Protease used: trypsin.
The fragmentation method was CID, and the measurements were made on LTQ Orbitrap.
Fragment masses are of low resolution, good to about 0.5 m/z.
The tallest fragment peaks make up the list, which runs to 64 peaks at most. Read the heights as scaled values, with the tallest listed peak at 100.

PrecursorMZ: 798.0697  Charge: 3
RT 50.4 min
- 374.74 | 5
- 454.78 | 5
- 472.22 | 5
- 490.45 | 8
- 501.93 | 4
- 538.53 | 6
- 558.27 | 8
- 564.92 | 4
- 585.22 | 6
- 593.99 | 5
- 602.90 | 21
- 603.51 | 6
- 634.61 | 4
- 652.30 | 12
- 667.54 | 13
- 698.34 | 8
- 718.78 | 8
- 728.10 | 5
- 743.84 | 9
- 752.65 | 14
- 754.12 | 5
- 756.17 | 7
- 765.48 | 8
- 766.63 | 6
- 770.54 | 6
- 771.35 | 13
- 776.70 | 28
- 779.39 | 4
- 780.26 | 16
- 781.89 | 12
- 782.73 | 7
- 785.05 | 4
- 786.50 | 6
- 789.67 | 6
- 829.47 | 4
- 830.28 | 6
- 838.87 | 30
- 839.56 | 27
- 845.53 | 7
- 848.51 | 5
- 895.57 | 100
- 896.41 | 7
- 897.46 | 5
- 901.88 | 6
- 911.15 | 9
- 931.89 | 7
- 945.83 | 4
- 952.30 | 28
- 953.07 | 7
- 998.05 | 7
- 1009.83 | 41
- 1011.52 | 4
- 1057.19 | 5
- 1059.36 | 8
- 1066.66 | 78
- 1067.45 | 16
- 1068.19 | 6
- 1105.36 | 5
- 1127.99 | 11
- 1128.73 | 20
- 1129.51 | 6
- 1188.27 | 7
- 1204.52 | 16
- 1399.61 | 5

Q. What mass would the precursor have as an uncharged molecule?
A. 2391.187 Da, where the mass equals 3 times (m/z − 1.00728).

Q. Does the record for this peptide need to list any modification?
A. Yes, it has oxidation on M1.

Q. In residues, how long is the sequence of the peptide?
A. 21 amino acid residues.

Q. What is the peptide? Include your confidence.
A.
- M[+15.9949]INDLINQMVEAGVHLGHQTR	0.99

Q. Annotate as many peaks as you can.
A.
m/z 848.51: y7
m/z 1204.52: y11
m/z 602.90: y11²⁺
m/z 652.30: y12²⁺
m/z 781.89: y14²⁺
m/z 838.87: y15²⁺
m/z 895.57: y16²⁺
m/z 952.30: y17²⁺
m/z 1009.83: y18²⁺
m/z 1066.66: y19²⁺
m/z 585.22: b5-H2O
m/z 698.34: b6-H2O

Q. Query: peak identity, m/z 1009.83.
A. m/z 1009.83 is labelled y18²⁺, which refers to the last 18 residues (DLINQMVEAGVHLGHQTR), charge 2+.